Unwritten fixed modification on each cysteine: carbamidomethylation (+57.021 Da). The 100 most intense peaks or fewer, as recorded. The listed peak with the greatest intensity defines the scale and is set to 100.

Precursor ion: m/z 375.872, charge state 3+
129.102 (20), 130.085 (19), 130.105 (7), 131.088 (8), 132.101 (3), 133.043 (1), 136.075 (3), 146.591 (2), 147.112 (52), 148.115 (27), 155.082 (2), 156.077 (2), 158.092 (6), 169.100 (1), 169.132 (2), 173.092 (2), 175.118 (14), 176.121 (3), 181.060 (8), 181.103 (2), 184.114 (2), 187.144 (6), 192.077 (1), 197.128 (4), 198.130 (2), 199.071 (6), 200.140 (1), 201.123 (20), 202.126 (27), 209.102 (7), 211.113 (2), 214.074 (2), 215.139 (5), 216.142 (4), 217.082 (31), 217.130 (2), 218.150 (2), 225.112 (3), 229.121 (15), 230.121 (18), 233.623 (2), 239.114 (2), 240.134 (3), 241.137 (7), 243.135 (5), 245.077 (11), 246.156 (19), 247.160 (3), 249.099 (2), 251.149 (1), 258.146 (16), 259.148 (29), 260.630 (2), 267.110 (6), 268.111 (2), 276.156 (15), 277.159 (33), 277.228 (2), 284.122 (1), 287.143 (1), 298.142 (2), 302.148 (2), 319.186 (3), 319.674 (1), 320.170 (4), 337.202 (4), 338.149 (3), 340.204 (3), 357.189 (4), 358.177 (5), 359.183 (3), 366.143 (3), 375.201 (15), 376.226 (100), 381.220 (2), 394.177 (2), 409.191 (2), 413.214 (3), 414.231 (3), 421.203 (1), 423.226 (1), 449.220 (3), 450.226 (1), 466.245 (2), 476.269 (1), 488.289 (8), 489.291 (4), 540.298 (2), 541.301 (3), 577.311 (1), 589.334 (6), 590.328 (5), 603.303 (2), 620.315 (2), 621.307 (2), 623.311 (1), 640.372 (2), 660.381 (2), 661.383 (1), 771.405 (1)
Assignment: KAHEATLEAR
Probability correct: 99%
Mods: none
Chemical formula: C47H80N16O16
Intensity explained: 15%
Source protein: ELKS/Rab6-interacting/CAST family member 1 (Erc1, Q99MI1)
Residues: 719-728
Peak identities:
158.092	y1-NH3
169.100	b3^2+
175.118	y1
176.121	y1 iso1
200.140	b2
225.112	b4-NH3^2+
233.623	b4^2+
246.156	y2
247.160	y2 iso1
260.630	b5-NH3^2+
319.186	b3-H2O
319.674	b6^2+
320.170	b3-NH3
337.202	b3
357.189	y3-H2O
358.177	y3-NH3
449.220	b4-NH3
450.226	b4-NH3 iso1
466.245	b4
488.289	y4
489.291	y4 iso1
589.334	y5
620.315	b6-H2O
621.307	b6-NH3
660.381	y6
661.383	y6 iso1
771.405	y7-H2O

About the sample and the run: The specimen is from Mus musculus. Sample conditions: material: liver; extract: carbamyl-lysine peptide immunoenrichment. The proteins had been digested by trypsin. The fragmentation method was HCD, and the measurements were made on Orbitrap Fusion Lumos.